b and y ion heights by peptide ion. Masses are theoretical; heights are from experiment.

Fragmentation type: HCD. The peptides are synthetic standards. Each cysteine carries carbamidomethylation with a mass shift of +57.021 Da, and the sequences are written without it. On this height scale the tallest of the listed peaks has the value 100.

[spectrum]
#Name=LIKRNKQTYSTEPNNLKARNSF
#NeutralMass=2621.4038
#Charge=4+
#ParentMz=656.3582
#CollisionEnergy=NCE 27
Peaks
[166.086:18] "y1"
[361.701:13] "y6 2+"
[377.258:24] "b6 2+"
[441.288:44] "b7 2+"
[491.811:49] "b8 2+"
[573.343:46] "b9 2+"
[580.812:83] "y10 2+"
[594.299:45] "y5"
[596.651:16] "b15 3+"
[616.859:18] "b10 2+"
[667.383:16] "b11 2+"
[695.857:32] "y12 2+"
[722.394:59] "y6"
[731.904:100] "b12 2+"
[739.373:84] "y13 2+"
[753.509:15] "b6"
[799.419:80] "y20 3+"
[820.905:61] "y14 2+"
[837.452:37] "b14 2+"
[871.429:63] "y15 2+"
[894.474:42] "b15 2+"
[935.458:20] "y16 2+"
[951.016:25] "b16 2+"

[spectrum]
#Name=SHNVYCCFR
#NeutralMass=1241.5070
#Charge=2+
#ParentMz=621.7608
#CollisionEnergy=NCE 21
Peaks
[175.119:3] "y1"
[225.098:100] "b2"
[322.187:1] "y2"
[339.141:23] "b3"
[438.210:36] "b4"
[482.218:3] "y3"
[578.245:23] "y8 2+"
[601.273:9] "b5"
[642.249:14] "y4"
[761.304:3] "b6"
[805.312:50] "y5"
[904.380:27] "y6"
[921.334:1] "b7"
[1018.423:92] "y7"
[1068.403:2] "b8"

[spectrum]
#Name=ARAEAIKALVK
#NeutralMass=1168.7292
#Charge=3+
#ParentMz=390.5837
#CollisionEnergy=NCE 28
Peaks
[147.113:42] "y1"
[214.616:3] "b4 2+"
[228.146:3] "b2"
[246.181:19] "y2"
[250.135:3] "b5 2+"
[279.702:11] "y5 2+"
[299.183:2] "b3"
[336.244:6] "y6 2+"
[359.265:11] "y3"
[370.724:5] "b7 2+"
[371.763:9] "y7 2+"
[406.243:38] "b8 2+"
[428.225:37] "b4"
[430.302:56] "y4"
[462.785:38] "b9 2+"
[471.803:3] "y9 2+"
[499.262:100] "b5"
[512.319:8] "b10 2+"
[558.397:49] "y5"
[612.346:89] "b6"
[671.481:4] "y6"
[740.441:23] "b7"
[742.519:2] "y7"
[811.478:7] "b8"
[924.562:3] "b9"

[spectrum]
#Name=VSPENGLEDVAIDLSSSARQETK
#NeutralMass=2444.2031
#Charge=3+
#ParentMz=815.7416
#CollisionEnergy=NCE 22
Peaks
[147.113:2] "y1"
[187.108:38] "b2"
[248.160:6] "y2"
[413.203:7] "b4"
[527.246:6] "b5"
[553.794:2] "y10 2+"
[584.267:2] "b6"
[697.352:4] "b7"
[703.368:5] "y13 2+"
[752.902:4] "y14 2+"
[810.415:100] "y15 2+"
[874.937:28] "y16 2+"
[931.479:11] "y17 2+"
[959.989:33] "y18 2+"
[1017.011:36] "y19 2+"
[1081.532:12] "y20 2+"
[1099.532:2] "b21 2+"
[1130.059:86] "y21 2+"
[1173.575:7] "y22 2+"

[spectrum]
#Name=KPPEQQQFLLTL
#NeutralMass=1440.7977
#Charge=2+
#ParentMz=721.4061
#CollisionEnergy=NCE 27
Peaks
[132.102:6] "y1"
[226.155:6] "b2"
[233.150:99] "y2"
[346.234:13] "y3"
[418.717:4] "b7 2+"
[452.250:2] "b4"
[459.318:1] "y4"
[492.251:19] "b8 2+"
[548.793:18] "b9 2+"
[580.309:6] "b5"
[605.335:11] "b10 2+"
[606.386:2] "y5"
[655.859:36] "b11 2+"
[836.426:14] "b7"
[983.495:37] "b8"
[1096.579:97] "b9"
[1209.663:100] "b10"
[1310.710:4] "b11"

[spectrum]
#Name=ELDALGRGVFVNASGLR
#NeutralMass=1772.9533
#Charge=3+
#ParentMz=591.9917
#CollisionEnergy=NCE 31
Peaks
[175.119:23] "y1"
[243.134:18] "b2"
[432.257:29] "y4"
[503.294:21] "y5"
[616.847:49] "y12 2+"
[617.337:89] "y6"
[673.389:45] "y13 2+"
[708.907:37] "y14 2+"
[716.405:26] "y7"
[766.421:100] "y15 2+"
[863.473:14] "y8"

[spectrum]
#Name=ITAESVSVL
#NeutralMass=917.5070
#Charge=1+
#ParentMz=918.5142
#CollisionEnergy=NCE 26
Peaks
[215.139:12] "b2"
[231.170:7] "y2"
[318.202:10] "y3"
[415.219:55] "b4"
[417.271:7] "y4"
[502.251:53] "b5"
[504.303:10] "y5"
[601.319:100] "b6"
[633.345:8] "y6"
[688.351:63] "b7"
[704.383:5] "y7"
[787.420:71] "b8"
[805.430:3] "y8"

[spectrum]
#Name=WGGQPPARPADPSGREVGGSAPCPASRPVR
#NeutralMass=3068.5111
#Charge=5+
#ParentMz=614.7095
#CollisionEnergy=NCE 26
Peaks
[175.119:1] "y1"
[244.108:5] "b2"
[301.130:4] "b3"
[347.187:1] "y9 3+"
[371.240:1] "y3"
[391.735:1] "y7 2+"
[425.720:1] "b8 2+"
[429.188:7] "b4"
[520.277:1] "y9 2+"
[526.241:1] "b5"
[555.795:1] "y10 2+"
[567.278:3] "b11 2+"
[584.969:1] "y17 3+"
[599.311:1] "y11 2+"
[615.804:2] "b12 2+"
[627.822:1] "y12 2+"
[646.331:100] "y19 3+"
[656.333:1] "y13 2+"
[684.673:1] "y20 3+"
[705.867:1] "y14 2+"
[708.352:2] "y21 3+"
[740.703:1] "y22 3+"
[770.388:1] "y15 2+"
[816.416:1] "y24 3+"
[947.485:4] "b9"

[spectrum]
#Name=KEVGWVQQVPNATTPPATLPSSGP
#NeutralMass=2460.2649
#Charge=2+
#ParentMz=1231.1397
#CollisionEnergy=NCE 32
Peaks
[116.071:9] "y1"
[173.092:6] "y2"
[258.145:1] "b2"
[260.124:13] "y3"
[347.156:8] "y4"
[357.213:3] "b3"
[414.235:1] "b4"
[444.209:100] "y5"
[557.293:14] "y6"
[600.314:6] "b5"
[658.341:2] "y7"
[699.382:13] "b6"
[729.378:1] "y8"
[826.430:6] "y9"
[827.441:7] "b7"
[923.483:63] "y10"
[955.500:9] "b8"
[1009.539:2] "b19 2+"
[1024.531:3] "y11"
[1054.568:38] "b9"
[1151.621:1] "b10"
[1407.711:3] "y15"
[1437.749:1] "b13"
[1538.796:3] "b14"

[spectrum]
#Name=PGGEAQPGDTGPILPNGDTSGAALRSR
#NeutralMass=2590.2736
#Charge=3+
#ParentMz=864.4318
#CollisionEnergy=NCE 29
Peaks
[155.081:3] "b2"
[175.119:2] "y1"
[212.103:4] "b3"
[341.146:17] "b4"
[409.236:1] "y8 2+"
[412.183:9] "b5"
[459.759:9] "y9 2+"
[540.241:31] "b6"
[637.294:1] "b7"
[651.331:16] "y13 2+"
[707.873:5] "y14 2+"
[809.342:3] "b9"
[812.942:4] "y16 2+"
[841.453:7] "y17 2+"
[891.977:21] "y18 2+"
[918.512:4] "y9"
[949.490:3] "y19 2+"
[967.412:1] "b11"
[978.001:5] "y20 2+"
[1026.527:100] "y21 2+"
[1090.556:8] "y22 2+"
[1090.560:8] "y11"
[1126.075:8] "y23 2+"
[1190.596:1] "y24 2+"
[1219.107:2] "y25 2+"
[1247.618:4] "y26 2+"
[1290.632:2] "b14"
[1301.656:2] "y13"

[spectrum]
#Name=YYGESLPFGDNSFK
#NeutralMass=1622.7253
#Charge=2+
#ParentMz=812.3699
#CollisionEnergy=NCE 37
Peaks
[147.113:8] "y1"
[294.181:14] "y2"
[327.134:31] "b2"
[381.213:13] "y3"
[384.155:23] "b3"
[456.217:4] "y8 2+"
[495.256:36] "y4"
[512.759:1] "y9 2+"
[513.198:3] "b4"
[556.275:1] "y10 2+"
[600.230:11] "b5"
[610.283:10] "y5"
[649.307:3] "y12 2+"
[667.305:35] "y6"
[713.314:1] "b6"
[814.373:19] "y7"
[911.426:100] "y8"
[1024.510:8] "y9"
[1111.542:7] "y10"
[1240.584:1] "y11"
[1297.606:8] "y12"
[1460.669:1] "y13"

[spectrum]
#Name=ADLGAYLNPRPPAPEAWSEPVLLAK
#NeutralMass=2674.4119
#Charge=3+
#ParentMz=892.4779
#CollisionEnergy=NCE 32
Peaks
[147.113:17] "y1"
[187.071:13] "b2"
[218.150:39] "y2"
[300.155:11] "b3"
[320.723:1] "y6 2+"
[331.234:36] "y3"
[357.177:41] "b4"
[428.214:44] "b5"
[444.318:30] "y4"
[543.386:1] "y5"
[591.277:25] "b6"
[633.336:10] "b12 2+"
[640.439:47] "y6"
[670.366:6] "y12 2+"
[704.361:8] "b7"
[717.380:1] "b14 2+"
[769.482:7] "y7"
[802.938:16] "y15 2+"
[817.420:3] "b16 2+"
[818.404:5] "b8"
[856.514:20] "y8"
[880.988:5] "y16 2+"
[929.515:100] "y17 2+"
[986.536:64] "y18 2+"
[1042.593:9] "y9"
[1043.078:51] "y19 2+"
[1071.558:9] "b10"
[1113.630:8] "y10"
[1116.558:4] "b21 2+"
[1124.610:40] "y20 2+"
[1160.128:12] "y21 2+"
[1188.639:22] "y22 2+"
[1229.642:3] "b23 2+"
[1242.673:2] "y11"
[1245.181:2] "y23 2+"
[1336.701:7] "b13"
[1339.726:6] "y12"
[1410.763:1] "y13"
[1562.796:1] "b15"
[1604.868:6] "y15"
[1633.833:1] "b16"

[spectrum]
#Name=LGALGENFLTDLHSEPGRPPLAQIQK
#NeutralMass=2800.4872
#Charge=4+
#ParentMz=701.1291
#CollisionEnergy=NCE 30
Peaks
[147.113:11] "y1"
[171.113:54] "b2"
[242.150:100] "b3"
[275.171:6] "y2"
[355.234:11] "b4"
[388.255:3] "y3"
[412.255:3] "b5"
[447.774:2] "y8 2+"
[519.955:6] "y14 3+"
[541.298:3] "b6"
[557.649:13] "y15 3+"
[595.992:3] "y16 3+"
[602.862:24] "y11 2+"
[629.674:10] "y17 3+"
[655.341:2] "b7"
[667.369:20] "y18 3+"
[667.383:20] "y12 2+"
[710.899:19] "y13 2+"
[716.392:15] "y19 3+"
[754.406:23] "y20 3+"
[779.428:16] "y14 2+"
[797.420:11] "y21 3+"
[802.409:3] "b8"
[805.420:4] "b23 3+"
[816.427:79] "y22 3+"
[835.970:8] "y15 2+"
[854.122:21] "y23 3+"
[877.801:6] "y24 3+"
[893.484:9] "y16 2+"
[896.808:12] "y25 3+"
[915.493:3] "b9"
[944.008:27] "y17 2+"
[1000.550:18] "y18 2+"
[1074.084:5] "y19 2+"
[1131.105:5] "y20 2+"
[1143.598:2] "b22 2+"
[1207.627:2] "b23 2+"
[1224.138:3] "y22 2+"